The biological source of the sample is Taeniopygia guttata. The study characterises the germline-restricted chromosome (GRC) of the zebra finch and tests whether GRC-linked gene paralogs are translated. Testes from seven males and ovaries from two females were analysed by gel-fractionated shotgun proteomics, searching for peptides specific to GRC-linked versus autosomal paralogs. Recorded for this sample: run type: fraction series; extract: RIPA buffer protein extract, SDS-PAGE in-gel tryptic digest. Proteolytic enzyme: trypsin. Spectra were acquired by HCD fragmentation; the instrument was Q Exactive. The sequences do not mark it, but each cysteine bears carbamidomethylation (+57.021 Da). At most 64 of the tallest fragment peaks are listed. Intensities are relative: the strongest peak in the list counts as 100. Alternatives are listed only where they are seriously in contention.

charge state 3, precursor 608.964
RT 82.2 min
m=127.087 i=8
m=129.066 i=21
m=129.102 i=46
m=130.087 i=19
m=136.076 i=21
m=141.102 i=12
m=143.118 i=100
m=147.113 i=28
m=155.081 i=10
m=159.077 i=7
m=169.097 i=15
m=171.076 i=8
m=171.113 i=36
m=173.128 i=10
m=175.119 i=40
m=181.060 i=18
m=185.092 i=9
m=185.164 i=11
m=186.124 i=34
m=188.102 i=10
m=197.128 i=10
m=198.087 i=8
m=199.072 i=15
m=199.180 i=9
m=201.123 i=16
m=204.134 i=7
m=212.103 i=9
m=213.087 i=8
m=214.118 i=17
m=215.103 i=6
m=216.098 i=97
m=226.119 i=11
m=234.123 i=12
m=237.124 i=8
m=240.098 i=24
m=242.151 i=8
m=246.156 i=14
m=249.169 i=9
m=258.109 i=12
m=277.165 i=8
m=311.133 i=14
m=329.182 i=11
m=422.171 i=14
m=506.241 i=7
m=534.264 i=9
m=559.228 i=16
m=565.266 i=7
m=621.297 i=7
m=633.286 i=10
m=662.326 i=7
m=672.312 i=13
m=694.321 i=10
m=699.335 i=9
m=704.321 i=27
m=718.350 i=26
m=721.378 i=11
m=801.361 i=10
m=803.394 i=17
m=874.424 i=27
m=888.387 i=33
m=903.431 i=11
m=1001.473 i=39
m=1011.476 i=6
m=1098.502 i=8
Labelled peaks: y1 175.119 | y2 246.156 | y3 2+ 188.102 | y5 633.286 | y6 704.321 | y7 803.394 | y8 874.424 | y9 1011.476 | y9 2+ 506.241 | y10 1098.502 | y13 2+ 699.335 | b2 171.113 | a2 143.118 | int(AVA) 242.151
Ranked matches: {"GIEQAVESHAVAEEEAR": 0.99}
Elemental formula: C75H121N23O30
Calculated mass: 1823.8650 Da
Matched intensity: 28%
From protein: MICOS complex subunit MIC60 (IMMT, A0A674HLQ5)
Protein's organism: Taeniopygia guttata
Precursor neutral mass: 1823.870 Da
Residues whose order the peaks leave open: G1-I2, E3-Q4, A5-E7